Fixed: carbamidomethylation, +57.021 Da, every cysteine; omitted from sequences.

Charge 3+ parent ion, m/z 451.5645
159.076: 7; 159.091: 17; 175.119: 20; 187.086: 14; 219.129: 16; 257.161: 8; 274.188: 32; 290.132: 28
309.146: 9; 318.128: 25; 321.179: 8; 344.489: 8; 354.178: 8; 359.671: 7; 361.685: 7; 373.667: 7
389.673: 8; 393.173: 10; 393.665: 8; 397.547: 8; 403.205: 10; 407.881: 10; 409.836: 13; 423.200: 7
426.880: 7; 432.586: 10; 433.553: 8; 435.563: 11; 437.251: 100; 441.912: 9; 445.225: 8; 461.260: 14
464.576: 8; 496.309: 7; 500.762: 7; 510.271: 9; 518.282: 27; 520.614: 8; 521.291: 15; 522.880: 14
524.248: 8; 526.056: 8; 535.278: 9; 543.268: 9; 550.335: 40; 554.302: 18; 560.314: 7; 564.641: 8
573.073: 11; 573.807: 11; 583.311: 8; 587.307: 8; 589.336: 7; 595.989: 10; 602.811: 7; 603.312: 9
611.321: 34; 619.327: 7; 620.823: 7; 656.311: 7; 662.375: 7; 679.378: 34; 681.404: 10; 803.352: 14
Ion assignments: 175.119 is y1 +R | 274.188 is y2 +V | 437.251 is y3 +Y | 219.129 is y3++ | 550.335 is y4 +L | 679.378 is y5 +E | 461.260 is y6++ +K(gg) | 518.282 is y7++ +N | 611.321 is y8++ +W | 407.881 is y8+++ | 318.128 is b2 +MW | 803.352 is b5 +NK(gg)E | 257.161 is y2-NH3 | 602.811 is y8-NH3++ | 393.173 is b5-H2O++ | 393.665 is b5-NH3++ | 290.132 is a2 | 543.268 is int(WNK(gg)) | 159.091 is immonium W | 603.312 is y8-NH3++ 13C
Peptide candidates:
1) MWNK(gg)ELYVR	0.99
Modified residues: a diglycine remnant of ubiquitin on K4 | Chemical formula: C61H93N17O16S | Cleavages seen: 8 of 8 | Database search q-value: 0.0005 | Taxon: Homo sapiens | Precursor neutral mass: 1351.672 Da

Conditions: Organism: Homo sapiens. Cell lysis in urea, trypsin or Lys-C digestion (S-Trap), optional Ke-GG antibody enrichment of ubiquitin remnant peptides or high-pH StageTip fractionation; nanoLC C18 120 min gradient on Orbitrap Fusion Lumos, DDA with 500K MS1 for NeuCode quantification. Sample conditions: treatment: vehicle (DMSO). Proteolysis: trypsin. Peptides were fragmented with HCD and the spectra were recorded on Orbitrap Fusion Lumos.